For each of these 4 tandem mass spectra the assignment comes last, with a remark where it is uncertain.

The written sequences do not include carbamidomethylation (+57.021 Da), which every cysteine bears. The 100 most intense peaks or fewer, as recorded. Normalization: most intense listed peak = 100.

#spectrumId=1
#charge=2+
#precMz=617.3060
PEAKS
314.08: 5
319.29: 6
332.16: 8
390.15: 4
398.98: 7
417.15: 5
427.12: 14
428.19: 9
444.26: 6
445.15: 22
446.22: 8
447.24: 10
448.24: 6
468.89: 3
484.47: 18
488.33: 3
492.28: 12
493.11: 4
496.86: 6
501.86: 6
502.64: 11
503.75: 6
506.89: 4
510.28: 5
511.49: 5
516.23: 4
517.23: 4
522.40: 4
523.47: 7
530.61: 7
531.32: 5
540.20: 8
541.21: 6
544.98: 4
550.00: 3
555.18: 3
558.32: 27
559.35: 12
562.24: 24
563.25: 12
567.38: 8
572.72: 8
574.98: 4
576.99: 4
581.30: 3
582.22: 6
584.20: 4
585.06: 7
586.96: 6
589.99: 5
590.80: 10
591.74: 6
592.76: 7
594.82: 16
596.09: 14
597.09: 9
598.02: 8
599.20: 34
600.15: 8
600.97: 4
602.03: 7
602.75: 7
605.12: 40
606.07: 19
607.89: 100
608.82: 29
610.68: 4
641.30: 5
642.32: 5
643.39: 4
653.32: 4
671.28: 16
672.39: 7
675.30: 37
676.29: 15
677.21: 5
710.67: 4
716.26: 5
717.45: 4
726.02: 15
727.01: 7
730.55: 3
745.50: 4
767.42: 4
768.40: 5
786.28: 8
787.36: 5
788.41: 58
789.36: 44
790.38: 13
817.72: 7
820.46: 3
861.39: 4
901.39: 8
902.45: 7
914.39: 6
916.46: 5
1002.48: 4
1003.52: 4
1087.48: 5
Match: DDTIILDGAGDK via the M+1 peak
Confidence: 0.99
Next best: -
Fragment matches:
  607.89 parent-H2O 2+
  788.41 y8
  675.30 y7
  558.32 b5
  562.24 y6
  445.15 b4
  671.28 b6
  676.29 y7 isotope
  427.12 b4-H2O
  559.35 b5 isotope
  447.24 y5
  901.39 y9
  332.16 b3
  446.22 b4 isotope
  540.20 b5-H2O
  672.39 b6 isotope
  319.29 y3
  914.39 b9
  417.15 a4
  314.08 b3-H2O
  768.40 b7-H2O
  653.32 b6-H2O
  390.15 y4
  1002.48 y10

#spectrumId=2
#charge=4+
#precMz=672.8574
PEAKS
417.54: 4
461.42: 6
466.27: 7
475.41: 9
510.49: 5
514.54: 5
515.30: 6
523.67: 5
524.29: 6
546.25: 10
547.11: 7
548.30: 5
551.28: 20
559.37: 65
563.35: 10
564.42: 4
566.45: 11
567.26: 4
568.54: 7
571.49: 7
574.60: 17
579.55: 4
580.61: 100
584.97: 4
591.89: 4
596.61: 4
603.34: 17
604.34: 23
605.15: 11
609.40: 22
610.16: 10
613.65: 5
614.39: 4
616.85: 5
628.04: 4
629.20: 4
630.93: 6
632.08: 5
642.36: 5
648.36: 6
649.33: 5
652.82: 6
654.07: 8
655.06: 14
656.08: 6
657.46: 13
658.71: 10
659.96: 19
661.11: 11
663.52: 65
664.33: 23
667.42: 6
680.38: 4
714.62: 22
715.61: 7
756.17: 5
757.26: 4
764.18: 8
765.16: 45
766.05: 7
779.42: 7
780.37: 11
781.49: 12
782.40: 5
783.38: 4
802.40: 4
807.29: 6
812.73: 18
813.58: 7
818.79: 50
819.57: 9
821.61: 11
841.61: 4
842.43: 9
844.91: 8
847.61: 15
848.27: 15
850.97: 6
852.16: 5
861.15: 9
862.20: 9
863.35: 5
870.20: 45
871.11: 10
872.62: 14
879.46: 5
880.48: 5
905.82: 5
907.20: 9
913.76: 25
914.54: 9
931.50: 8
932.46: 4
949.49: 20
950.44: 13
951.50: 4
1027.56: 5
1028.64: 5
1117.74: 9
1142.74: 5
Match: FSYLHTLSPLTNSTVAAEIAHSISK via the M+1 peak
Confidence: 0.98
Next best: -
Fragment matches:
  580.61 y17 3+ or b10 2+
  818.79 y23 3+ or b23 3+
  870.20 y17 2+
  765.16 y15 2+
  913.76 y18 2+
  714.62 y14 2+
  949.49 b8
  950.44 b8 isotope
  657.46 y13 2+
  821.61 y16 2+
  563.35 y11 2+
  475.41 b8 2+
  648.36 b5
  642.36 y6

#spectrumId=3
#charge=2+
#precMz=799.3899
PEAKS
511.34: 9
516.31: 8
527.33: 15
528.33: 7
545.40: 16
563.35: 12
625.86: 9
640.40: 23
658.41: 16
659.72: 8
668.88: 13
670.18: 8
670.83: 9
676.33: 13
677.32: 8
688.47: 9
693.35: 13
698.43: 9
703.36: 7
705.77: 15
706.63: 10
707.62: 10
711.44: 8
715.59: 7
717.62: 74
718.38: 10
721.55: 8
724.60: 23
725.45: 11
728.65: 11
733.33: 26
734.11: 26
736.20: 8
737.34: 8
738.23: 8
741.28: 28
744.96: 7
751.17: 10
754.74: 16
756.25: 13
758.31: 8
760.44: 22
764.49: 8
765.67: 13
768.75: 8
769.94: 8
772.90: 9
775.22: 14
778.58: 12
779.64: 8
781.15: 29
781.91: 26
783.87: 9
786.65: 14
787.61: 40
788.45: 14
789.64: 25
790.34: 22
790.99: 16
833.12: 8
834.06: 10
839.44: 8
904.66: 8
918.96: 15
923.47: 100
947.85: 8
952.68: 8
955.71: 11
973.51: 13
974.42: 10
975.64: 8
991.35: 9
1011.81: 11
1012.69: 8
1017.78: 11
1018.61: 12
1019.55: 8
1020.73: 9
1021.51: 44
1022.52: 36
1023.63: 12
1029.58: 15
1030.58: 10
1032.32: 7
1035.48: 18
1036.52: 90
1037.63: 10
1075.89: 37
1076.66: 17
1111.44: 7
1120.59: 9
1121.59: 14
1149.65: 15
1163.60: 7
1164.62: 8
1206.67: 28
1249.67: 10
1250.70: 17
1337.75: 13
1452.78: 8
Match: SQAFKPWQFESEI via the M+1 peak
Confidence: 0.80
Next best: -
Fragment matches:
  1035.48 y8
  545.40 b5-NH3
  973.51 b8
  974.42 b8 isotope
  1249.67 b10
  1120.59 b9
  1163.60 y9

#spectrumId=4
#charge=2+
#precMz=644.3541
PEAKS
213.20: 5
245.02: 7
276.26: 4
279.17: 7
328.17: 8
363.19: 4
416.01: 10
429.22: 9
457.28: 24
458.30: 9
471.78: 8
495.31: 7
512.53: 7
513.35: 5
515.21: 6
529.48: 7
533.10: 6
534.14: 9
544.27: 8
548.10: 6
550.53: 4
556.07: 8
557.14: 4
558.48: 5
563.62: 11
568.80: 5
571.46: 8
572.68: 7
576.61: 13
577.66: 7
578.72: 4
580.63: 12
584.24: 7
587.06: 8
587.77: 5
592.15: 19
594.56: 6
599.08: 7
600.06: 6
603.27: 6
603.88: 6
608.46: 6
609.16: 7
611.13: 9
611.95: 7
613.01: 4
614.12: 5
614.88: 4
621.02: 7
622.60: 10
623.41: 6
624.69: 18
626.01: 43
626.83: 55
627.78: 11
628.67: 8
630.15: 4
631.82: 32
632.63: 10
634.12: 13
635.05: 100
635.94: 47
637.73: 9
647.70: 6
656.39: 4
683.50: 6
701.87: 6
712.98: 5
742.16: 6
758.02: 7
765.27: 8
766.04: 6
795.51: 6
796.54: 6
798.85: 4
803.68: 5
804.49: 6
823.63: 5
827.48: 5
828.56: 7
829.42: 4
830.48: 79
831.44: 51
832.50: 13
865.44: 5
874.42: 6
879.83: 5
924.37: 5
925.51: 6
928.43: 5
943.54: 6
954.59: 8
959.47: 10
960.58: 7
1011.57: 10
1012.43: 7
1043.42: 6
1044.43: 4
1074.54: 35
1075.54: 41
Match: IVDEPSTSIVAR via the M+1 peak
Confidence: 0.98
Next best: -
Fragment matches:
  635.05 parent-H2O 2+
  830.48 y8
  831.44 y8 isotope
  1074.54 y10
  457.28 b4
  416.01 y8 2+
  959.47 y9
  458.30 y4
  429.22 a4
  328.17 b3
  960.58 y9 isotope
  213.20 b2
  829.42 b8

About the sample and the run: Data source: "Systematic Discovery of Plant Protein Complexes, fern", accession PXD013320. Sample from Ceratopteris richardii. Digestion of the proteins employed trypsin. The mass spectrometer was Orbitrap Fusion. MS2 resolution: low (0.5 m/z tolerance).